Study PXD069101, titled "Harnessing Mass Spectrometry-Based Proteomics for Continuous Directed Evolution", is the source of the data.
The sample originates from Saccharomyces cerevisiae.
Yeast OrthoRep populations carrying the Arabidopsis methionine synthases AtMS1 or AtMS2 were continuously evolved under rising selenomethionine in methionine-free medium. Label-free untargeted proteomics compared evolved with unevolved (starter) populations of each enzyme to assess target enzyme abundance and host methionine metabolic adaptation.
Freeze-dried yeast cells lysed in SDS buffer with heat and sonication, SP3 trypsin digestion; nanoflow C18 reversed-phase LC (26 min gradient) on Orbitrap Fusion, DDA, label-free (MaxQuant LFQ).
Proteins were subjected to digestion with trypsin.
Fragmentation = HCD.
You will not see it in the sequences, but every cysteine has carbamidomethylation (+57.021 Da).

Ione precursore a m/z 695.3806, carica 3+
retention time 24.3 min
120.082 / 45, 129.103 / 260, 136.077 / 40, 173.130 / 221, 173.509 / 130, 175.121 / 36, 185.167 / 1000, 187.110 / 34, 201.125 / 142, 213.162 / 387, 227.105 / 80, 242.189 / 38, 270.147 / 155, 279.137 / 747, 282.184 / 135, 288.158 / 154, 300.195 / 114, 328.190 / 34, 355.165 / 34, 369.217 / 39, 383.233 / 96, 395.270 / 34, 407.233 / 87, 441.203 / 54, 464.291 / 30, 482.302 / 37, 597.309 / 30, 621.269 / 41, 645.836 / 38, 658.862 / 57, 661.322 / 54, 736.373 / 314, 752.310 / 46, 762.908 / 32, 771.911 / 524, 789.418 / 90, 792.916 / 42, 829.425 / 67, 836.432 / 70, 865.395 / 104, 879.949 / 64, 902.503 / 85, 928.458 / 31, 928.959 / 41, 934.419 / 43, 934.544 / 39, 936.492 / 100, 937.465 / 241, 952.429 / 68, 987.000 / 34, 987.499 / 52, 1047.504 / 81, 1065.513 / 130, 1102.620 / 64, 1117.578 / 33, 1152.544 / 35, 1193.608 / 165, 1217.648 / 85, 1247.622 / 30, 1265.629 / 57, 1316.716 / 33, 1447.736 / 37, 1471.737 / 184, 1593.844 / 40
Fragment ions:
y2: 279.14
y3: 407.23
y9: 1117.58
y12: 1471.74
y12 2+: 736.37
y13 2+: 792.92
y14 2+: 836.43
y16 2+: 936.49
b2: 213.16
b3: 300.20
b3-H2O: 282.18
b4-H2O: 395.27
b5-H2O: 482.30
a2: 185.17
internal SI-CO: 173.13
internal VS: 187.11
internal SI: 201.13
internal PE: 227.11
internal LK: 242.19
internal SIS-H2O: 270.15
internal SIS: 288.16
internal PEQ: 355.17
internal PEQHE: 621.27
internal PEQHEM: 752.31
Imm-Y: 136.08
Possible identities:
1) IVSISIPEQHEMLSLKPY 0.90
PTMs: none | Monoisotopic mass: 2083.1024 Da | Error: +8.4 ppm | Matched intensity: 57% | Bonds covered: 8 of 17 | Taxon: Saccharomyces cerevisiae | Precursor neutral mass: 2083.120 Da | Peptide ends: one end was not made by the enzyme